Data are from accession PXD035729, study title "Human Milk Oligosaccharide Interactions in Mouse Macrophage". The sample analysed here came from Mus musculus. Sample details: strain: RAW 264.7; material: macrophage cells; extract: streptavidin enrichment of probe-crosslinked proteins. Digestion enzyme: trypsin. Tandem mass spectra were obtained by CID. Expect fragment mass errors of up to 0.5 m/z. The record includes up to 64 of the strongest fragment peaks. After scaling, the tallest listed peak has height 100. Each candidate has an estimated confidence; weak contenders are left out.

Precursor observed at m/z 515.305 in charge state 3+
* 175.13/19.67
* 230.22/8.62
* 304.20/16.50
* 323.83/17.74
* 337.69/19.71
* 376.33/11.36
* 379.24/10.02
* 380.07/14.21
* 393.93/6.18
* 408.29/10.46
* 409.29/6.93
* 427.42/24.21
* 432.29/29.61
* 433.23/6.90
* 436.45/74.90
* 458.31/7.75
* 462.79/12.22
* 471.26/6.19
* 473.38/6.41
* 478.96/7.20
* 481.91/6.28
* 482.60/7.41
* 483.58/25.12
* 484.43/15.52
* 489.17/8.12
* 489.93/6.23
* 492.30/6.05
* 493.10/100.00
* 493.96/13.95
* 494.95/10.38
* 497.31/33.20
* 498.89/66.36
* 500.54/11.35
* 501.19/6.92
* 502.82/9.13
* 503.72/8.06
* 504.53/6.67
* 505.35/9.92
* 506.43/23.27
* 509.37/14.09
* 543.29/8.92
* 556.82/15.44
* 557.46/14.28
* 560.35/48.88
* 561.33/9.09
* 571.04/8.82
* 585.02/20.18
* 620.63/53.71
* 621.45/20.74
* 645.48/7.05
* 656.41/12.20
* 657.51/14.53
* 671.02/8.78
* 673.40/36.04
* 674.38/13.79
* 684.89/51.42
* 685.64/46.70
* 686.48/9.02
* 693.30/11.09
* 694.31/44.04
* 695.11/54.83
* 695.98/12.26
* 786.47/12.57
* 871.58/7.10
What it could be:
- K[+229.1629]GTELLLQQER	70%
- [+229.1629]-KGTELLLQQER	20%
Protein match: Leucyl-cystinyl aminopeptidase (Lnpep, Q8C129)
Protein positions: 624-634
Identified fragments, taking the likeliest candidate:
- y(1) +R, 175.13
- y(2) +E, 304.20
- y(3) +Q, 432.29
- y(4) +Q, 560.35
- y(5) +L, 673.40
- y(6) +L, 786.47
- y(6)^2, 393.93
- b(4), 645.48
- b(5)^2 +L, 380.07
- b(6) +L, 871.58
- b(6)^2, 436.45
- b(7)^2 +L, 493.10
- b(9)^2 +QQ, 620.63
- y(4)-NH3, 543.29
- y(5)-NH3, 656.41
- b(6)-H2O^2, 427.42
- precursor-H2O^3, 509.37
- y(3) 13C, 433.23
- y(4) 13C, 561.33
- y(5) 13C, 674.38